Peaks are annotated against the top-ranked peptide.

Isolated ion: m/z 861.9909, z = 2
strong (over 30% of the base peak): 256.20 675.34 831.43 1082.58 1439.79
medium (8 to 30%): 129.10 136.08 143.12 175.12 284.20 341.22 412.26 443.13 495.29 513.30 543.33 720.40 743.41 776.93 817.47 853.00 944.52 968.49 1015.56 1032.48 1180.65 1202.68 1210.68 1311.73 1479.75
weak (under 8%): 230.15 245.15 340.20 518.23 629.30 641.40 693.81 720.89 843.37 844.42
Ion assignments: y1 (175.12), y5 (543.33), y7 (743.41), y10 (1082.58), y11 (1210.68), y12 (1311.73), y14 (1439.79), y14++ (720.40), y15++ (776.93), b2 (284.20), b3 (341.22), b4 (412.26), b5 (513.30), b6 (641.40), b11 (1180.65), b5-H2O (495.29), a1 (143.12), a2 (256.20), parent-H2O++ (853.00), int(TK) (230.15)
Suggested sequence: [Carbamidomethyl]-LIGATKPLEAEPGTIR (0.70)

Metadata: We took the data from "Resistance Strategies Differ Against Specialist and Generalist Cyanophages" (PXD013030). Experimental condition: organism: Synechococcus; treatment: cyanophage infection. Proteolytic enzyme: trypsin. Data were collected with HCD fragmentation on Q Exactive.